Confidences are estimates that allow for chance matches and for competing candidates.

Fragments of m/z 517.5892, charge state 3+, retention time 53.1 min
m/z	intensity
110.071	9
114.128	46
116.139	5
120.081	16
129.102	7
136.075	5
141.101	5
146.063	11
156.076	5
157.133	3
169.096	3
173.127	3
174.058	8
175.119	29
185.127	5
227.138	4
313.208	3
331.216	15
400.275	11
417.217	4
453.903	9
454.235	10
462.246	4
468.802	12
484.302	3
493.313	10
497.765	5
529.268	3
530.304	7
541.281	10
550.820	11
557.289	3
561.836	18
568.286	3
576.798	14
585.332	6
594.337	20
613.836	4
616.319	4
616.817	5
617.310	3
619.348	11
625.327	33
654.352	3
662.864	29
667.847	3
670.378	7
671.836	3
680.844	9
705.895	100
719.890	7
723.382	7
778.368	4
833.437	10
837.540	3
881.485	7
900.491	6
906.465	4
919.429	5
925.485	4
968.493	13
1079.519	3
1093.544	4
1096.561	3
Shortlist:
  (ac)-MQPASAKWYDRR (confidence 99%)
Modifications: acetylation on the N-terminus; Elemental formula: C68H103N21O19S; Theoretical neutral mass: 1549.7460 Da; Mass error: -0.1 ppm; Matched intensity: 27%; Backbone bonds with an ion: 8 of 11; Protein: Prostaglandin E synthase 3 (Ptges3, Q9R0Q7); Protein's organism: Mus musculus; Observed mass: 1549.746 Da
Fragment assignments:
immonium Y	136.08
a1	146.06
b1	174.06
y1	175.12
y2-H2O	313.21
y2	331.22
y10^3+	417.22
y6^2+	462.25
y7^2+	497.77
y8^2+	541.28
y9-NH3^2+	568.29
y9^2+	576.80
y10-H2O^2+	616.32
y10-NH3^2+	616.82
y10^2+	625.33
y11-NH3^2+	680.84
y5-NH3	778.37
y6-NH3	906.47

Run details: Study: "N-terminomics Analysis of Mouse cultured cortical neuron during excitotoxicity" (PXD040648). Material from Mus musculus was analysed. Experimental condition: strain: C57BL/6; material: primary cortical neurons (embryonic, 7 days in vitro); medium: neurobasal medium with B27; extract: N-terminal peptide enrichment (TAILS); fraction: fraction 2. Proteolytic enzyme: trypsin. How were the spectra acquired? On LTQ Orbitrap, using HCD.